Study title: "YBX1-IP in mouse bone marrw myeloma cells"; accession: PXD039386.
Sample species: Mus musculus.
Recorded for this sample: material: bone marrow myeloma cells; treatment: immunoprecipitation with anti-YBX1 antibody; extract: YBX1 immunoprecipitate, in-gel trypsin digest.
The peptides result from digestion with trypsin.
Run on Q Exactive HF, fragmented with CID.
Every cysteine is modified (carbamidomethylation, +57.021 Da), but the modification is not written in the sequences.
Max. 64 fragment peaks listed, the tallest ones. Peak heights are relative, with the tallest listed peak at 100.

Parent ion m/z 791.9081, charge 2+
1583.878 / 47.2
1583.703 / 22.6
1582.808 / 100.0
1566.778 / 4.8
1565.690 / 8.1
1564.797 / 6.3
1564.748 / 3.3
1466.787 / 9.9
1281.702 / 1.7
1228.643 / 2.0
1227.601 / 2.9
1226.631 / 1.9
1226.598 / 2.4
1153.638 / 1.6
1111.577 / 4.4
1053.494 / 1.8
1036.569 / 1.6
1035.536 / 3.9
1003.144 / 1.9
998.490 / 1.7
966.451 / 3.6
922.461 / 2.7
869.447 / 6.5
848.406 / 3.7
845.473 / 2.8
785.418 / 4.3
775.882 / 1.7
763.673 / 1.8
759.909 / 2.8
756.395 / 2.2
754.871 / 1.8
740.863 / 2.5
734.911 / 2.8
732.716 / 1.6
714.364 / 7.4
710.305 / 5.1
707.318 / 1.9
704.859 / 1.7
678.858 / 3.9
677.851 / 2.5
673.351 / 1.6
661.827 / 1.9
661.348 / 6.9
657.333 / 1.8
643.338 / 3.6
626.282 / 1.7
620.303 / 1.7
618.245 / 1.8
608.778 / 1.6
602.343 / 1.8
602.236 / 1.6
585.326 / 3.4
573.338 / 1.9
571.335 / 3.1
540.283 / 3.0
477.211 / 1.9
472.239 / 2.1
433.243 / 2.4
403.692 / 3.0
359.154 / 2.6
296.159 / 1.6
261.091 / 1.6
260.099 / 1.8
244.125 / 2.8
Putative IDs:
#1 DLKDLEAHIDTANK | very high, 99%
Formula: C67H111N19O25; Calculated mass: 1581.7999 Da; Error: +1.1 ppm; Cleavages seen: 10 of 13; Organism: Mus musculus; Peptide ends: one end was not made by the enzyme; Order not fixed by the main ion series: D1-L2, T11-A12, N13-K14
Identified fragments:
244.125	y2-NH3
433.243	y4
472.239	b4
585.326	b5
643.338	y6-H2O
661.348	y6
661.827	b12^2+
677.851	y12^2+
714.364	b6
785.418	b7
869.447	y8
922.461	b8
998.490	y9
1035.536	b9
1111.577	y10
1226.598	y11
1227.601	y11 isotope
1582.808	p